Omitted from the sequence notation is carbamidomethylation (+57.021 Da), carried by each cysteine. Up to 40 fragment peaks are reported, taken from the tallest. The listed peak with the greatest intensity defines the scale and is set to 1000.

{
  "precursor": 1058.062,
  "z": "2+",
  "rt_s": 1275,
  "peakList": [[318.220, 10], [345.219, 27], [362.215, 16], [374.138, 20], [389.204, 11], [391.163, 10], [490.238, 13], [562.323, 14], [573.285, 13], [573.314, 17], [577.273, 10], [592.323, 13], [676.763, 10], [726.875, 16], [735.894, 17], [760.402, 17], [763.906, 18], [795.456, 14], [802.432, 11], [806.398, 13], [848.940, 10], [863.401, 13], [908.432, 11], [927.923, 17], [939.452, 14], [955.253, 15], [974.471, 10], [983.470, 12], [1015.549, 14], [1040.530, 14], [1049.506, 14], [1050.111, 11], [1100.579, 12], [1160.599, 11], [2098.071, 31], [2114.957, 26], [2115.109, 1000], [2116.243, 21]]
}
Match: LLESFGPNLEGYSHLITPK (weak, 60%)
Precursor neutral mass: 2114.109 Da
Fragment assignments:
2115.109 → precursor
345.219 → y3
1015.549 → y9
1100.579 → b10

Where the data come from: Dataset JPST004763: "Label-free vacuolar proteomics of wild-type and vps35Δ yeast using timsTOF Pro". organism=Saccharomyces cerevisiae. Sample conditions: strain: BY4741; material: isolated vacuoles; genotype: vps35 deletion; time: stationary phase. Proteins were subjected to digestion with trypsin. The data come from timsTOF Pro.